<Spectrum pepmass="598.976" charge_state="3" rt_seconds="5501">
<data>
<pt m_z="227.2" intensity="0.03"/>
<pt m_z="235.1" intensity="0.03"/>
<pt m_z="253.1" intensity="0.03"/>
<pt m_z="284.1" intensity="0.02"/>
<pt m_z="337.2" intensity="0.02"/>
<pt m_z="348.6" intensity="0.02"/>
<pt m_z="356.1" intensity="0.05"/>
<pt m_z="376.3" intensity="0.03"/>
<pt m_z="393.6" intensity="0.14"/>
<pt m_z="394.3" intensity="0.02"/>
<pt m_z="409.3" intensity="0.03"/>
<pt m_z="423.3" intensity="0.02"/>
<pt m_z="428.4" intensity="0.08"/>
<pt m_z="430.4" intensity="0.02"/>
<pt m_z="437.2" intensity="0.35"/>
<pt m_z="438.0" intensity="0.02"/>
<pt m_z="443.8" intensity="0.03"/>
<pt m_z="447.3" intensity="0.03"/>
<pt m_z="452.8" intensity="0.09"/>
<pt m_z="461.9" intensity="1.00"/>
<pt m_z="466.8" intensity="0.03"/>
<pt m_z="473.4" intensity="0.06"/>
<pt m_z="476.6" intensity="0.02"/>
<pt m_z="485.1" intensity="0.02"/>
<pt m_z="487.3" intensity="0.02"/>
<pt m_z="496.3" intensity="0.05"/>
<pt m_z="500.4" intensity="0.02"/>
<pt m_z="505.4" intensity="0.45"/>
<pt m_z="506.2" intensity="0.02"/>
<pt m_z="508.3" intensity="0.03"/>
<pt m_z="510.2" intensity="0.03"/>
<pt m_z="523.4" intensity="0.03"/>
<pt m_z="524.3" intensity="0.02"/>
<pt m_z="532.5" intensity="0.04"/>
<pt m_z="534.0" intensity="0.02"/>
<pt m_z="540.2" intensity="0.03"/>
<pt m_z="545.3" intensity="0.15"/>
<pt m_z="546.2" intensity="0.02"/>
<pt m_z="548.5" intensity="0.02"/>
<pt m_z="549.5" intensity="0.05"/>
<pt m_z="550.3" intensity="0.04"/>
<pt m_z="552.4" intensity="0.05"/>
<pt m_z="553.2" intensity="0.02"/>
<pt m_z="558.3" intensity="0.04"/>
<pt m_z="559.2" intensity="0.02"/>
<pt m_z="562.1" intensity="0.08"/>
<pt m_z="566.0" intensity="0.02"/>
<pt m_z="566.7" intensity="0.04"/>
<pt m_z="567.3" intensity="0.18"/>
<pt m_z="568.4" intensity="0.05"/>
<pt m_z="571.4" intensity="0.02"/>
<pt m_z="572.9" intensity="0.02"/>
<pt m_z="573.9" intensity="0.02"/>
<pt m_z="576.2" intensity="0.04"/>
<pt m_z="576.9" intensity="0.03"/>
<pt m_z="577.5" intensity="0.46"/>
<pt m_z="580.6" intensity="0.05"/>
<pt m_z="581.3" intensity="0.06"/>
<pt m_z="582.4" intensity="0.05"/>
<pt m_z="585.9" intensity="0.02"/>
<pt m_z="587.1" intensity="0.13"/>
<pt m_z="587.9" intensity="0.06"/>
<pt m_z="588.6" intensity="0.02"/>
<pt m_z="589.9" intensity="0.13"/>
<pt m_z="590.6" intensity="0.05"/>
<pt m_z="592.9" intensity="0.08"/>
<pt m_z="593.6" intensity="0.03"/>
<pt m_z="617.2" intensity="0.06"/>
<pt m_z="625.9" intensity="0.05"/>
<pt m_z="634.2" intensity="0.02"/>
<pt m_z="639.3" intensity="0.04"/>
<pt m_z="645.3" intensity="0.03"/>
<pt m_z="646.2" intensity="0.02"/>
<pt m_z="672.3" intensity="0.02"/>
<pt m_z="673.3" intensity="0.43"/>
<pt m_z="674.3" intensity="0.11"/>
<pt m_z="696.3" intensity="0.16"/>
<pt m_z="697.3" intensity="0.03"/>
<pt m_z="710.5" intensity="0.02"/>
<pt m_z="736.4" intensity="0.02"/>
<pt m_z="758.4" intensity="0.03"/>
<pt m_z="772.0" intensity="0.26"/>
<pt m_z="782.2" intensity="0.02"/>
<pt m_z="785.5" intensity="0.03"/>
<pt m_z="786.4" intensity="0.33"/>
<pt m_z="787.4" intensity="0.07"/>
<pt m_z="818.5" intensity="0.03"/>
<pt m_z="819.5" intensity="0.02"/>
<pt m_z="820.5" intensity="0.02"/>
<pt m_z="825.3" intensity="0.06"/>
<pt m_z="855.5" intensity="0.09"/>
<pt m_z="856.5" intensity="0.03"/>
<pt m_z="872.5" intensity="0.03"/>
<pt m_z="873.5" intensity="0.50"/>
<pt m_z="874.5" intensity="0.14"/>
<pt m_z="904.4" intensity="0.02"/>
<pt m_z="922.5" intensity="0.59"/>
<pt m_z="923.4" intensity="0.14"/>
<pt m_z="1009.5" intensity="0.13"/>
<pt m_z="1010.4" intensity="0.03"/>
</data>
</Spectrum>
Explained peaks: 253.1 [y2+], 409.3 [y3+], 510.2 [y4+], 567.3 [y5+], 696.3 [y6+], 825.3 [y7+], 922.5 [y8+], 461.9 [y8++], 1009.5 [y9+], 505.4 [y9++], 430.4 [b2+], 545.3 [b3+], 673.3 [b4+], 786.4 [b5+], 873.5 [b6+], 772.0 [b12++], 820.5 [b13++], 235.1 [y2-H2O+], 452.8 [y8-H2O++], 855.5 [b6-H2O+], 546.2 [b3+ isotope], 568.4 [y5+ isotope], 674.3 [b4+ isotope], 697.3 [y6+ isotope], 787.4 [b5+ isotope], 874.5 [b6+ isotope], 923.4 [y8+ isotope], 1010.4 [y9+ isotope]
Likeliest peptide: [TMT6plex]-TVDQISPEEGTRPH, 0.99
Modifications: a TMT 6/10/11-plex tag on the N-terminus | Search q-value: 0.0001 | From protein: Selenocysteine lyase (Scly, Q68FT9) | Neutral mass: 1793.906 Da | Peptide ends: one end was not made by the enzyme | Residues the ladder does not order: T1-V2

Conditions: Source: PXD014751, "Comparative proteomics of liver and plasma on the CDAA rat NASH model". The sample originates from Rattus norvegicus. Sample conditions: strain: Han Wistar (RjHan:WI); time: 12 weeks on diet; diet: CDAA and CSAA animals mixed in one TMT plex. Enzyme: trypsin. MS instrument: Orbitrap Fusion Lumos | fragmentation: CID. Fragment m/z values are accurate only to about 0.5.